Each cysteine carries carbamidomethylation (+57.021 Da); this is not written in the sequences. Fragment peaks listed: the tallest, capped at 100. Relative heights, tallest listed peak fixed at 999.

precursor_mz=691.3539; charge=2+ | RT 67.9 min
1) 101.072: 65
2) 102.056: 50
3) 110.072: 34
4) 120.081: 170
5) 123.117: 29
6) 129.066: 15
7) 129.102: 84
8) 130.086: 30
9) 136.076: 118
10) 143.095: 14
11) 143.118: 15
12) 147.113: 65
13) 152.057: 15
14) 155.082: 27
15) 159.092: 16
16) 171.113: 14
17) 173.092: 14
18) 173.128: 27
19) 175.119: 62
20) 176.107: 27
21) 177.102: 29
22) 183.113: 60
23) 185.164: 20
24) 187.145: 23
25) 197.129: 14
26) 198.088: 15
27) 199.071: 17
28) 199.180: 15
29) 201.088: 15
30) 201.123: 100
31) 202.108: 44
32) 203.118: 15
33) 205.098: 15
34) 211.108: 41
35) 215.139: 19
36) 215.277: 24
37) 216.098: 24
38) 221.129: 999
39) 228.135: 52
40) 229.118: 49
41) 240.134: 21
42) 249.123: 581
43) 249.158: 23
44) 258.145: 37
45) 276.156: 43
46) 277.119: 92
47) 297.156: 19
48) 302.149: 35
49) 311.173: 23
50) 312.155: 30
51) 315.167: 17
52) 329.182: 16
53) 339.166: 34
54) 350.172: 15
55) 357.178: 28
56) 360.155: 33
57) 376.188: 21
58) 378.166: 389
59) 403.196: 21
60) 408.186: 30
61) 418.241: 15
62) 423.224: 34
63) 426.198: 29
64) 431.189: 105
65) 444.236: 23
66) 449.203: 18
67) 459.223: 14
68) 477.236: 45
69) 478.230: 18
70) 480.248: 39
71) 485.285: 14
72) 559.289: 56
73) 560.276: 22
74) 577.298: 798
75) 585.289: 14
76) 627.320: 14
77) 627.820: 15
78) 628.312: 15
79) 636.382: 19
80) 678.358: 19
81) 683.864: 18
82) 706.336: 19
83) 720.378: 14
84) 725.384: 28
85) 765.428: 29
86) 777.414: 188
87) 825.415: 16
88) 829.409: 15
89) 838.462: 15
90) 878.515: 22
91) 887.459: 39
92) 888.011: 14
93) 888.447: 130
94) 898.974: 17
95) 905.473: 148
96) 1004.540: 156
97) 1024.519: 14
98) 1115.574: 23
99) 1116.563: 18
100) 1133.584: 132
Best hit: TFEVQSLPGFEK (99%)
Chemical formula: C64H96N14O20
Calculated mass: 1380.6925 Da
Error: +0.5 ppm
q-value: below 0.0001
Protein match: NAD(P)-binding domain-containing protein (Esi_0120_0054, D7FIH3)
Protein positions: 854-865
Species: Ectocarpus siliculosus
Measured neutral mass: 1380.693 Da
Matched peaks: y1+ = 147.11; y2+ = 276.16; y3+ = 423.22; y4+ = 480.25; y5+ = 577.30; y7+ = 777.41; y8+ = 905.47; y9+ = 1004.54; y10+ = 1133.58; b2+ = 249.12; b3+ = 378.17; b4+ = 477.24; y1-H2O+ = 129.10; y1-NH3+ = 130.09; y2-H2O+ = 258.15; y5-H2O+ = 559.29; y5-NH3+ = 560.28; y8-H2O+ = 887.46; y8-NH3+ = 888.45; y8-H2O++ = 444.24; y10-H2O+ = 1115.57; y10-NH3+ = 1116.56; b3-H2O+ = 360.16; b4-H2O+ = 459.22; a2+ = 221.13; a3+ = 350.17; internal-PG = 155.08; internal-SL-CO = 173.13; internal-GF-CO = 177.10; internal-SL-H2O = 183.11; internal-QS-H2O = 198.09; internal-SL = 201.12; internal-GF = 205.10; internal-EV-H2O = 211.11; internal-QS = 216.10; internal-VQ = 228.14; internal-EV = 229.12; internal-FE = 277.12; internal-VQS-H2O = 297.16; internal-PGF = 302.15; internal-QSL-H2O = 311.17; internal-VQS = 315.17; internal-QSL = 329.18; internal-EVQ-H2O = 339.17; internal-EVQ = 357.18; internal-FEV = 376.19; internal-PGFE = 431.19; Imm-Q = 101.07; Imm-E = 102.06; Imm-F = 120.08

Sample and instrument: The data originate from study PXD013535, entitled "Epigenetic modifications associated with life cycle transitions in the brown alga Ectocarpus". Sampled organism(s): Ectocarpus siliculosus. Conditions of this sample: strain: Ec32; material: histones from isolated nuclei; extract: acid-extracted histones, SDS-PAGE gel band, protease digest. Cleavage enzyme: trypsin. Data were collected with HCD fragmentation on Q Exactive HF-X.